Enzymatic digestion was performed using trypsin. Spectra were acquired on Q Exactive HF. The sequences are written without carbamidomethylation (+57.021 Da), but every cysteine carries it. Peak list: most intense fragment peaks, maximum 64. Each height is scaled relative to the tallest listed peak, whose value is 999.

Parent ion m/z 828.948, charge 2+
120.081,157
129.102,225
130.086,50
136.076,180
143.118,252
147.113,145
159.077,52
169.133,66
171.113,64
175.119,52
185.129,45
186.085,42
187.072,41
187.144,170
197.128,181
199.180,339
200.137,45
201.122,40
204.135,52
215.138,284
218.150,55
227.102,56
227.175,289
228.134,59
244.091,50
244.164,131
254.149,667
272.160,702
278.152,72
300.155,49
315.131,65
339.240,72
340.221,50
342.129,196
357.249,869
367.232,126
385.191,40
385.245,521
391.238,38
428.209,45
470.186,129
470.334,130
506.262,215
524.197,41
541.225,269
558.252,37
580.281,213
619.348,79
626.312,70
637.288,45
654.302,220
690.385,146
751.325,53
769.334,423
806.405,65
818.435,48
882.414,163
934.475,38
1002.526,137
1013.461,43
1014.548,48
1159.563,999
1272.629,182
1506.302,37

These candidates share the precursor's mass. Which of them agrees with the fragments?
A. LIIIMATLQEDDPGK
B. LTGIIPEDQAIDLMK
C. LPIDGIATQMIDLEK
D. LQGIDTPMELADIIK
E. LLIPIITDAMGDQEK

LTGIIPEDQAIDLMK, listed as B. For the b and y ions, the match counts are 3 for A, 13 for B, 1 for C, 1 for D and 2 for E.

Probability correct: 99%
Peaks accounted for: y1 (147.113), y2 (278.152), y3 (391.238), y4 (506.262), y5 (619.348), y6 (690.385), y7 (818.435), y10 (1159.563), y10^2+ (580.281), y11 (1272.629), b2 (215.138), b3 (272.160), b4 (385.245), y1-H2O (129.102), y1-NH3 (130.086), b2-H2O (197.128), b3-H2O (254.149), b4-H2O (367.232), a2 (187.144), a3 (244.164), a4 (357.249), GI-CO internal (143.118), TG internal (159.077), GI internal (171.113), AI internal (185.129), II-CO internal (199.180), PE internal (227.102), II internal (227.175), DQ internal (244.091), AID internal (300.155), DQA internal (315.131), PED internal (342.129), DQAI internal (428.209), PEDQ internal (470.186), PEDQA internal (541.225), PEDQAI internal (654.302)